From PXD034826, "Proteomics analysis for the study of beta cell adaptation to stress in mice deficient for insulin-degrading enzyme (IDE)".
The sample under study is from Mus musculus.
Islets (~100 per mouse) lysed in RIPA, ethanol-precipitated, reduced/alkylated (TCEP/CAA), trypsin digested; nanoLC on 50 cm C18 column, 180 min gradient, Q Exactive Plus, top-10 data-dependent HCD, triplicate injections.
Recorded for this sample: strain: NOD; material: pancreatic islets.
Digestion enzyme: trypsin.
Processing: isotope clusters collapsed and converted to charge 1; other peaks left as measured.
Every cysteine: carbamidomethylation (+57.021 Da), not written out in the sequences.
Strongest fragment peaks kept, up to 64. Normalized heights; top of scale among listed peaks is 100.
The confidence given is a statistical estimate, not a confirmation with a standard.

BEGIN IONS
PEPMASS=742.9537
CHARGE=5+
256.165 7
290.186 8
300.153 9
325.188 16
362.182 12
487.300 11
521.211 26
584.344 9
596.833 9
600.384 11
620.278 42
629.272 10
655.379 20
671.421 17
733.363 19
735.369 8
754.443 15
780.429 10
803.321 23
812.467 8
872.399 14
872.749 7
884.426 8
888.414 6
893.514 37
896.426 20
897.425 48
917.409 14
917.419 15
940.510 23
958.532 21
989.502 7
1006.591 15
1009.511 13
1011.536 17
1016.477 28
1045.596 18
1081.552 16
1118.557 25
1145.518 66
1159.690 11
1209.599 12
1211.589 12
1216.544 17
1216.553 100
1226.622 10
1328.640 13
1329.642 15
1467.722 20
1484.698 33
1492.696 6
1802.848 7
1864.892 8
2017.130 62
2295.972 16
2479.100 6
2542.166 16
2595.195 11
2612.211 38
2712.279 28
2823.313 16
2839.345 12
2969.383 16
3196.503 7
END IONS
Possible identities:
#1 LADDVDLEQVANETHGHVGADLAALCSEAALQAIR with a calcium ion in place of two protons (+37.947 Da); the site is not settled (40%)
Neutral mass: 3709.732 Da
Fragment matches: 256.165 [int. LAA] | 300.153 [b3] | 487.300 [y4] | 600.384 [y5] | 629.272 [b6] | 671.421 [y6] | 733.363 [y21+++] | 884.426 [y17++] | 940.510 [y9-H2O] | 958.532 [y9] | 1118.557 [y10] | 2542.166 [y24] | 2595.195 [y25-H2O] | 2712.279 [y26] | 2823.313 [y27-NH3] | 2969.383 [y28]